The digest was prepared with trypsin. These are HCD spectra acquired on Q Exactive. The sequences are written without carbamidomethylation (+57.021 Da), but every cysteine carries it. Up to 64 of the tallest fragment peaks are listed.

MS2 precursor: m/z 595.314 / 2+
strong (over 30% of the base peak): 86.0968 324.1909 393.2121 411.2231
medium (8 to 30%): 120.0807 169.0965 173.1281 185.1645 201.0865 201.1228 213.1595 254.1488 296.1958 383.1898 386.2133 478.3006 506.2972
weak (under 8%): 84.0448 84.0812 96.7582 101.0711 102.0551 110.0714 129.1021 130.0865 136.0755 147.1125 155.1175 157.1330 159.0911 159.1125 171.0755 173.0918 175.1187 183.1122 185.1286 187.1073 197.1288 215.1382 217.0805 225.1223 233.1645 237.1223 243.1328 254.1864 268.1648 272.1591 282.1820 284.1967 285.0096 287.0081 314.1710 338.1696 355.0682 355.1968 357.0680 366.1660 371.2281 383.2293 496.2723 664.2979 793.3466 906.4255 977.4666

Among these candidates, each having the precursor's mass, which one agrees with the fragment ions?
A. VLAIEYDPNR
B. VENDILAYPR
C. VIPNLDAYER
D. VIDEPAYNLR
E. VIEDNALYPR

VLAIEYDPNR, choice A.

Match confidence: 99%
Assignments:
ion	m/z
y1 +R	175.1187
y3 +PN	386.2133
y5 +YD	664.2979
y6 +E	793.3466
y7 +I	906.4255
y8 +A	977.4666
b2 +VL	213.1595
b3 +A	284.1967
a2	185.1645
int AIE	314.1710
immonium E-H2O	84.0448
immonium L/I	86.0968
immonium E	102.0551
immonium Y	136.0755